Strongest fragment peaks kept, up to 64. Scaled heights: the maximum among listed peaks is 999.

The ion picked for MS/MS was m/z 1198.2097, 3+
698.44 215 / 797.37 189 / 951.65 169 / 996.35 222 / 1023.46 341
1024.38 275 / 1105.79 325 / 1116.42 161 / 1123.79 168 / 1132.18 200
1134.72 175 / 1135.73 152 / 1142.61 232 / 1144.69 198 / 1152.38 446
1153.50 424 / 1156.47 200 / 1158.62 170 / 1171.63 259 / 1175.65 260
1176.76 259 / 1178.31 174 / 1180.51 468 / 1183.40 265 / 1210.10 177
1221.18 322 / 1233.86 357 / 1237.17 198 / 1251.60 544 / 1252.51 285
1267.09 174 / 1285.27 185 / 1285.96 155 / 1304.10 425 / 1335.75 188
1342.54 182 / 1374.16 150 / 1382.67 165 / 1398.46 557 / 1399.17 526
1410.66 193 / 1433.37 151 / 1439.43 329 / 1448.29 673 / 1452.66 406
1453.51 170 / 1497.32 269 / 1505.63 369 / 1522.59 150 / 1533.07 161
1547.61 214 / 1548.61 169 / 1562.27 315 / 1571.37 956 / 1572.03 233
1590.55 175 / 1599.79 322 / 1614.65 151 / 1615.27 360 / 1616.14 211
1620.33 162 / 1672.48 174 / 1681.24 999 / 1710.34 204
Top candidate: TAPSNISDAESTLLM[+15.9949]GEEYNAMVQNIVDMGYGR (prob. 90%)
Theoretical neutral mass: 3591.6167 Da; Source protein: UV excision repair protein RAD23 (BEMITA_LOCUS2867, A0A9P0A0U6); Position in protein: 124-156; Precursor neutral mass: 3591.607 Da; Stretches of unproven order: T1-E10, S11-T12, L13-M15, G16-A21, D28-M29, G32-R33
Fragment assignments:
698.44  y(6)
797.37  y(7)
1152.38  y(10)
1251.60  y(11)
1382.67  y(12)
1023.46  y(18)++
1210.10  y(21)++
1304.10  y(23)++
1547.61  b(15)
1105.79  b(21)++
1171.63  b(22)++
1221.18  b(23)++
1285.27  b(24)++
1342.54  b(25)++
1398.46  b(26)++
1448.29  b(27)++
1571.37  b(29)++
1599.79  b(30)++
1681.24  b(31)++
1156.47  b(12)-H2O
1505.63  b(28)++ or y(27)++
1252.51  y(11) 13C
1548.61  b(15) 13C

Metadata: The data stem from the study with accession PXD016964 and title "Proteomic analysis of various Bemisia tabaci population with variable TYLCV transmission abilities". Origin (species): Bemisia tabaci. The digesting enzyme was trypsin. MS instrument: LTQ Orbitrap Velos. Fragment masses are of low resolution, good to about 0.5 m/z.